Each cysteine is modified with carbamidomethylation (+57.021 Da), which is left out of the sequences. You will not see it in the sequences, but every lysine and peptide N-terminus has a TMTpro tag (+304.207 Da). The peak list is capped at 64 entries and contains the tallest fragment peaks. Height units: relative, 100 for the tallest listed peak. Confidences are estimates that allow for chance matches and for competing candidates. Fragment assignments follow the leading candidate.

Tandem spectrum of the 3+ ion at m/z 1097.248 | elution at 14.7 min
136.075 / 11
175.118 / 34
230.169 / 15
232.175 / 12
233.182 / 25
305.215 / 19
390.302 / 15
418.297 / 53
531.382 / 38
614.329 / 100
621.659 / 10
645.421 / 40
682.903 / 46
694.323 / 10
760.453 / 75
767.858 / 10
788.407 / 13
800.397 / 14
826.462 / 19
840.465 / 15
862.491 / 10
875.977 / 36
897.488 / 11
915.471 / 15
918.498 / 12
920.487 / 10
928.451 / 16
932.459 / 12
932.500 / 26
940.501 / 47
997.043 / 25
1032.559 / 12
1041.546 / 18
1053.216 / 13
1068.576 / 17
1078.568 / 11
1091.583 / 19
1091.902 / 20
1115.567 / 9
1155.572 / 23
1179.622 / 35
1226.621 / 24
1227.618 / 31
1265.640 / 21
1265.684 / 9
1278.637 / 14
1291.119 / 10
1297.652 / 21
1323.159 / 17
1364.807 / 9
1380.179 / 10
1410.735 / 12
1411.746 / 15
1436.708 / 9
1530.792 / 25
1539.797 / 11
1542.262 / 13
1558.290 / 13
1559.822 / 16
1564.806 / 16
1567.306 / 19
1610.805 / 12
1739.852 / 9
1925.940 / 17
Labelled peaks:
ion	m/z
y1 +R	175.118
y4 +YLY	614.329
y6 +AD	800.397
y7 +Q	928.451
y8 +I	1041.546
y9 +N	1155.572
y10 +A	1226.621
y11 +A	1297.652
y12 +I	1410.735
y13 +E	1539.797
y14 +A	1610.805
y15 +E	1739.852
y16 +W	1925.940
y17++ +K	1179.622
y19++ +GD	1265.640
y20++ +N(deam)	1323.159
y21++ +N	1380.179
y22++ +L	1436.708
b1 +L	418.297
b2 +L	531.382
b3 +N	645.421
b4 +N(deam)	760.453
b6 +GD	932.500
b7 +K	1364.807
b7++	682.903
b9++ +WE	840.465
b10++ +A	875.977
b11++ +E	940.501
b12++ +I	997.043
b13++ +A	1032.559
b22++	1558.290
b6-NH3	915.471
b20-NH3++	1411.746
a1	390.302
prec-NH3+++	1091.583
imm(Y)	136.075
cleaved tag	305.215
y10 iso1	1227.618
Candidates:
#1 LLNN(deam)GDKWEAEIAANIQADYLYR [firm]
PTMs: deamidation on N4
Chemical formula: C136[13C]14H231N33[15N]4O45
Theoretical neutral mass: 3288.7276 Da
Intensity explained: 73%
Bond coverage: 18 of 22
Protein: NADH dehydrogenase [ubiquinone] iron-sulfur protein 8, mitochondrial (NDUFS8, O00217)
Species: Homo sapiens
Precursor neutral mass: 3288.722 Da
Order not fixed by the main ion series: G5-D6, A18-D19, Y20-Y22

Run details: Source species: Homo sapiens. The sample: run type: fraction series; material: spinal cord tissue; extract: high-pH reversed-phase peptide fraction; fraction: 86. Protease used: trypsin. Fragment spectra were generated by HCD and measured on Orbitrap Astral.